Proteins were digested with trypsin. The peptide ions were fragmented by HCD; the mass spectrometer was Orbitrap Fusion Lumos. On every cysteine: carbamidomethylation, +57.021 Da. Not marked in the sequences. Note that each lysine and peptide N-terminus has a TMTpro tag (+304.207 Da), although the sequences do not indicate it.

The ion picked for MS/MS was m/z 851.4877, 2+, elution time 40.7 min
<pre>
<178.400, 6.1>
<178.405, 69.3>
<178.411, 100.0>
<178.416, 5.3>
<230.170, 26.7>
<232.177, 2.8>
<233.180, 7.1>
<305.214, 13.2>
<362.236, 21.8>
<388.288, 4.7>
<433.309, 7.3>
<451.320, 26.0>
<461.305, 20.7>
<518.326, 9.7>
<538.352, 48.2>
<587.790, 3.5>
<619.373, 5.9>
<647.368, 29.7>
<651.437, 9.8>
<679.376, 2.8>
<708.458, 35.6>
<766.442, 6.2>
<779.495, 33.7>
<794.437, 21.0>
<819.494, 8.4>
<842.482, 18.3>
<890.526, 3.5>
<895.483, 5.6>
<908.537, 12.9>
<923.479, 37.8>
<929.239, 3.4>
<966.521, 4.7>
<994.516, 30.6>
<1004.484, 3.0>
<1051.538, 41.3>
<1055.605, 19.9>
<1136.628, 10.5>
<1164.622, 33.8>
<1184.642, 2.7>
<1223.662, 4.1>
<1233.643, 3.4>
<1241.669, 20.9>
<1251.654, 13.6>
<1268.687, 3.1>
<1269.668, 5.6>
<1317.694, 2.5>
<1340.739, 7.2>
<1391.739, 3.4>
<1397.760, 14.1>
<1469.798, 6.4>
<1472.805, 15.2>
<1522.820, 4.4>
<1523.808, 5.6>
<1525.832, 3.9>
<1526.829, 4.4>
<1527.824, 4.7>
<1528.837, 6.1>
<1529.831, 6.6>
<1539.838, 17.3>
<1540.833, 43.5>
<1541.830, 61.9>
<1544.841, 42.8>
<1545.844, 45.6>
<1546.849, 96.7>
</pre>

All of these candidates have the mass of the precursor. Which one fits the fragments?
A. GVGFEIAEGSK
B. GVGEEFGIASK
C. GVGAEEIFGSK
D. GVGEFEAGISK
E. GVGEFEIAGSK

D, that is, GVGEFEAGISK.

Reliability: confident
Peak identities: 305.214 [intact tag]; 362.236 [b1]; 433.309 [a2]; 451.320 [y1]; 461.305 [b2]; 518.326 [b3]; 538.352 [y2]; 619.373 [a4]; 647.368 [b4]; 651.437 [y3]; 708.458 [y4]; 766.442 [a5]; 779.495 [y5]; 794.437 [b5]; 842.482 [prec-18^2]; 890.526 [y6-18]; 895.483 [a6]; 908.537 [y6]; 923.479 [b6]; 966.521 [a7]; 994.516 [b7]; 1051.538 [b8]; 1055.605 [y7]; 1136.628 [a9]; 1164.622 [b9]; 1184.642 [y8]; 1223.662 [y9-18]; 1233.643 [b10-18]; 1241.669 [y9]; 1251.654 [b10]; 1340.739 [y10]